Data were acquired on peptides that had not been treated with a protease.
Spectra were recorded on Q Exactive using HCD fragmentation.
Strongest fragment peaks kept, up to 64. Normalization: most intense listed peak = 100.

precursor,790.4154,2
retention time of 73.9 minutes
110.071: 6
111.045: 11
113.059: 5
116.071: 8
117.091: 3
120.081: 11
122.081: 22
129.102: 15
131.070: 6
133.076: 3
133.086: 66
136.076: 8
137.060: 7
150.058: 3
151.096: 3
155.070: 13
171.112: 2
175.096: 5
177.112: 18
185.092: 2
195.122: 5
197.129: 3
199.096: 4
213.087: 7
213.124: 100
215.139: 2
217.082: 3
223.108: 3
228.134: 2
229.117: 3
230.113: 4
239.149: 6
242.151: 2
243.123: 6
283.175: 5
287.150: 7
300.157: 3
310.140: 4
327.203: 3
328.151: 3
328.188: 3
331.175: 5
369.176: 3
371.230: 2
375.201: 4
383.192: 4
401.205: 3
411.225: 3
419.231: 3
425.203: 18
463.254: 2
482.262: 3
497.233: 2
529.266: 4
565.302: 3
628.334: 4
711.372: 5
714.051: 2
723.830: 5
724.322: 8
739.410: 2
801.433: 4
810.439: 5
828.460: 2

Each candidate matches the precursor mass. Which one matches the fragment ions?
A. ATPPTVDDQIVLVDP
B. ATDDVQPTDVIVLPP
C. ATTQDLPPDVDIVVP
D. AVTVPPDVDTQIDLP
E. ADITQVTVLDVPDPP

Chosen: E (ADITQVTVLDVPDPP).

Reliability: 99%
Annotation: 116.071 [y1+], 213.124 [y2+], 300.157 [b3+], 310.140 [y3-H2O+], 328.151 [y3+], 328.188 [int VLD], 383.192 [b4-H2O+], 401.205 [b4+], 425.203 [y4+], 529.266 [b5+], 628.334 [b6+], 711.372 [b7-H2O+], 810.439 [b8-H2O+], 828.460 [b8+]